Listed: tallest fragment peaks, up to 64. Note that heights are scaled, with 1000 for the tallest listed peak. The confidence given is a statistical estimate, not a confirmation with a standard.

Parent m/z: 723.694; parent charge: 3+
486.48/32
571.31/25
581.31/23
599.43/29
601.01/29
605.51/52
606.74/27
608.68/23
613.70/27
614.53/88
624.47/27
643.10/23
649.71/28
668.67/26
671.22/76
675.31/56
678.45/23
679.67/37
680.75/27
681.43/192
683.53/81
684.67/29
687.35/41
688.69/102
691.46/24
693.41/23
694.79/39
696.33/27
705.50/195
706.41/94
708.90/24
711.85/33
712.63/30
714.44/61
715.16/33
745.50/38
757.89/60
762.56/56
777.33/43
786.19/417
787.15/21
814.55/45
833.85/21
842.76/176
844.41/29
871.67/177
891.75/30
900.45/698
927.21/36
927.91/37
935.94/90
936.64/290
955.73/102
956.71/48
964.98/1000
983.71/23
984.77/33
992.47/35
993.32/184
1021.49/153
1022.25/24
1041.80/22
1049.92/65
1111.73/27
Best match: AGIEDIETLENLSLDQH[Carbamidomethyl]SK
Match probability: 0.20
Runners-up: AGIEDIETLENLSLD[Carbamidomethyl]QHSK [0.05]; something unlisted [0.75]
The peaks do not settle the modification site.
What each peak is for the leading candidate:
486.48/32 (unknown)
571.31/25 (unknown)
581.31/23 (unknown)
599.43/29 (b6)
601.01/29 (unknown)
605.51/52 (unknown)
606.74/27 (unknown)
608.68/23 (unknown)
613.70/27 (unknown)
614.53/88 (y10++)
624.47/27 (unknown)
643.10/23 (unknown)
649.71/28 (unknown)
668.67/26 (unknown)
671.22/76 (unknown)
675.31/56 (unknown)
678.45/23 (unknown)
679.67/37 (unknown)
680.75/27 (unknown)
681.43/192 (y17+++)
683.53/81 (unknown)
684.67/29 (unknown)
687.35/41 (unknown)
688.69/102 (unknown)
691.46/24 (unknown)
693.41/23 (unknown)
694.79/39 (unknown)
696.33/27 (unknown)
705.50/195 (unknown)
706.41/94 (unknown)
708.90/24 (unknown)
711.85/33 (unknown)
712.63/30 (unknown)
714.44/61 (unknown)
715.16/33 (unknown)
745.50/38 (unknown)
757.89/60 (unknown)
762.56/56 (unknown)
777.33/43 (unknown)
786.19/417 (y13++)
787.15/21 (unknown)
814.55/45 (unknown)
833.85/21 (unknown)
842.76/176 (y14++)
844.41/29 (unknown)
871.67/177 (b16++ or y7)
891.75/30 (unknown)
900.45/698 (unknown)
927.21/36 (unknown)
927.91/37 (unknown)
935.94/90 (unknown)
936.64/290 (unknown)
955.73/102 (y16-H2O++)
956.71/48 (unknown)
964.98/1000 (unknown)
983.71/23 (unknown)
984.77/33 (unknown)
992.47/35 (unknown)
993.32/184 (unknown)
1021.49/153 (y17++)
1022.25/24 (unknown)
1041.80/22 (unknown)
1049.92/65 (unknown)
1111.73/27 (unknown)

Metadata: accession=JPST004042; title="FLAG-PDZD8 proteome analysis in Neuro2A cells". Sampled organism(s): Mus musculus. The study identifies proteins that bind PDZD8 in mouse Neuro2A cells. The FLAG-PDZD8 complex was immunopurified from cells stably expressing FLAG-PDZD8 or a control vector, separated by SDS-PAGE and analysed by shotgun proteomics; proteins found in the control were subtracted. The sample: strain: Neuro2A; material: cells; extract: anti-FLAG immunoprecipitate, SDS-PAGE separated. For digestion, trypsin was used. MS instrument: LTQ Orbitrap. The fragment scans are low resolution (about ±0.5 m/z).